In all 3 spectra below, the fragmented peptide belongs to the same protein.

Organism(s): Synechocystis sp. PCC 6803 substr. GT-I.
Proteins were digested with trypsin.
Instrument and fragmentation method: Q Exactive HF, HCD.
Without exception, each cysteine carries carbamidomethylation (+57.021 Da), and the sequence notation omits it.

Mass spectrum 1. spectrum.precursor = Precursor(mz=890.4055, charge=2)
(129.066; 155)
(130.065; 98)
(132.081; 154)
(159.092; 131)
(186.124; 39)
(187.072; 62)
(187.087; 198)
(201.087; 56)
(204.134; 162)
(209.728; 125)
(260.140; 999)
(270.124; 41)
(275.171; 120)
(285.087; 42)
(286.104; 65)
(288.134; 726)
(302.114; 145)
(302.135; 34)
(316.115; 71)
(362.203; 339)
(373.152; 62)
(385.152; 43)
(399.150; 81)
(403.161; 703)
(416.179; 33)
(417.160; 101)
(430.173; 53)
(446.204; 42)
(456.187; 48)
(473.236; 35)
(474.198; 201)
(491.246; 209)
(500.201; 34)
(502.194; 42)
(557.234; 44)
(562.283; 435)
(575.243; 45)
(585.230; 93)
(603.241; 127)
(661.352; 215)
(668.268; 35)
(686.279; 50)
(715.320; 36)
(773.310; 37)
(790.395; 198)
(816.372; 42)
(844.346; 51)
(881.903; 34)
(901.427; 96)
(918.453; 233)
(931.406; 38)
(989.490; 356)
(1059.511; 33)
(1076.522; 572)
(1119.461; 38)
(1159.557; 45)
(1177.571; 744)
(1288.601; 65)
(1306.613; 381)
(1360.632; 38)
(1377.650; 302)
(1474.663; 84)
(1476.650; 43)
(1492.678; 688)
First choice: TWDAETSAQEVAESAGK - very high
Ion assignments: 129.066 AG internal; 159.092 W immonium; 186.124 y2-H2O; 187.072 DA internal; 201.087 AE internal; 204.134 y2; 260.140 a2; 270.124 b2-H2O; 275.171 y3; 288.134 b2; 302.114 WD internal; 302.135 AET internal; 316.115 DAE internal; 362.203 y4; 373.152 WDA internal; 385.152 b3-H2O; 403.161 b3; 416.179 SAQE internal; 417.160 DAET internal; 446.204 a4; 456.187 b4-H2O; 473.236 y5-H2O; 474.198 b4; 491.246 y5; 502.194 WDAE internal; 562.283 y6; 575.243 a5; 585.230 b5-H2O; 603.241 b5; 661.352 y7; 686.279 b6-H2O; 773.310 b7-H2O; 790.395 y8; 844.346 b8-H2O; 901.427 y9-NH3; 918.453 y9; 989.490 y10; 1076.522 y11; 1119.461 b10; 1159.557 y12-H2O; 1177.571 y12; 1288.601 y13-H2O; 1306.613 y13; 1360.632 y14-NH3; 1377.650 y14; 1474.663 y15-H2O; 1492.678 y15

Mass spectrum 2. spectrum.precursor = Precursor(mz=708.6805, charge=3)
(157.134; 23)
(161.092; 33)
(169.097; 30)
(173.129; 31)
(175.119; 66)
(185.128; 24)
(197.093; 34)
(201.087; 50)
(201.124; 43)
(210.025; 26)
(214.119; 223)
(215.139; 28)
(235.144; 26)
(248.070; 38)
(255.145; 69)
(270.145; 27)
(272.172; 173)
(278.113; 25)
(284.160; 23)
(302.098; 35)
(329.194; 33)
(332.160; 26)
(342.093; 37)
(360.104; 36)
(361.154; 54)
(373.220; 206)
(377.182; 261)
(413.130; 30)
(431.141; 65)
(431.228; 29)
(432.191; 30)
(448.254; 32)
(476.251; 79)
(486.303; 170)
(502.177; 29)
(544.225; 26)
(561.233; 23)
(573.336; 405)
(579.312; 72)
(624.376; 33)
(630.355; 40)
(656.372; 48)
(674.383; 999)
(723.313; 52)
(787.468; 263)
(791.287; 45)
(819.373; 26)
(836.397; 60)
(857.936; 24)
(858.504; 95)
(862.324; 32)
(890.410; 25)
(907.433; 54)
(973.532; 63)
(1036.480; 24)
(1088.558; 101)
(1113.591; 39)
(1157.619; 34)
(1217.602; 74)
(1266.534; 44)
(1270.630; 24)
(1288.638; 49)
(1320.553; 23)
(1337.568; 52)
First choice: VNYVSCLAEDDAITSLTPR - very high
Ion assignments: 157.134 LA-CO internal; 173.129 SL-CO internal; 175.119 y1; 185.128 LA internal; 197.093 b2-NH3; 201.087 AE internal; 201.124 SL internal; 214.119 b2; 215.139 IT internal; 235.144 y4-NH3 2+; 248.070 SC internal; 255.145 y2-NH3; 272.172 y2; 278.113 NY internal; 302.098 DDA internal; 342.093 EDD-H2O internal; 360.104 EDD internal; 361.154 SCL internal; 373.220 y3; 377.182 b3; 431.141 AEDD internal; 432.191 SCLA internal; 448.254 a4; 476.251 b4; 486.303 y4; 573.336 y5; 656.372 y6-H2O; 674.383 y6; 723.313 b6; 787.468 y7; 819.373 b7-NH3; 836.397 b7; 858.504 y8; 890.410 b8-NH3; 907.433 b8; 973.532 y9; 1036.480 b9; 1088.558 y10; 1217.602 y11; 1266.534 b11; 1270.630 y12-H2O; 1288.638 y12; 1320.553 b12-NH3; 1337.568 b12

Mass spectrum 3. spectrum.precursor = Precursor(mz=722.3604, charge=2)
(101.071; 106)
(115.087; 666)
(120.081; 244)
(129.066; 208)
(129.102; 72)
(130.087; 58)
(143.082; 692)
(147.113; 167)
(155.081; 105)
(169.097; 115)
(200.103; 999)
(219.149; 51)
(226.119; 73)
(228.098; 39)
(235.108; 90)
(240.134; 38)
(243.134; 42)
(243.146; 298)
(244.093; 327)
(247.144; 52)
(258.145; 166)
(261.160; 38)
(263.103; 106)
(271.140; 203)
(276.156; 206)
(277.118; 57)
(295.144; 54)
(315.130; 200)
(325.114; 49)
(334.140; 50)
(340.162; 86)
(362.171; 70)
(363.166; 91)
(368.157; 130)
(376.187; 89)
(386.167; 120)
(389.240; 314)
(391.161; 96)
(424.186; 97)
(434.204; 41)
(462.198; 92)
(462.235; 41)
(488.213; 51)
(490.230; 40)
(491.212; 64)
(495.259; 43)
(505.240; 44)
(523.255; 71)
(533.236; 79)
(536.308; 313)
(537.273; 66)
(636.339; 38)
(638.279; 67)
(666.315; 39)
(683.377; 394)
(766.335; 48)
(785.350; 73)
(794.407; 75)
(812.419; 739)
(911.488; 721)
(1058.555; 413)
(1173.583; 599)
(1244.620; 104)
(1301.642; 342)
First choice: AAGADFVEFFLEK - very high
Ion assignments: 101.071 AG-CO internal; 115.087 a2; 120.081 F immonium; 129.066 AG internal; 129.102 y1-H2O; 130.087 y1-NH3; 143.082 b2; 147.113 y1; 200.103 b3; 219.149 FV-CO internal; 235.108 DF-CO internal; 243.134 LE internal; 243.146 a4; 244.093 GAD internal; 247.144 FV internal; 258.145 y2-H2O; 261.160 FL internal; 263.103 DF internal; 271.140 b4; 276.156 y2; 277.118 EF internal; 295.144 FF internal; 315.130 AGAD internal; 334.140 ADF internal; 362.171 DFV internal; 368.157 b5-H2O; 376.187 FVE internal; 386.167 b5; 389.240 y3; 391.161 GADF internal; 424.186 EFF internal; 491.212 DFVE internal; 505.240 a6; 523.255 FVEF internal; 533.236 b6; 536.308 y4; 537.273 EFFL internal; 683.377 y5; 794.407 y6-H2O; 812.419 y6; 911.488 y7; 1058.555 y8; 1173.583 y9; 1244.620 y10; 1301.642 y11

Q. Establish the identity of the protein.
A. Metalloprotease slr1322 (slr1322, P74002).

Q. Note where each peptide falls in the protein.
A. AAGADFVEFFLEK (40-52), VNYVSCLAEDDAITSLTPR (53-71), TWDAETSAQEVAESAGK (232-248).

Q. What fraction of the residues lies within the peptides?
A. Of the 489 residues in the protein, the peptides cover 49, or 10%.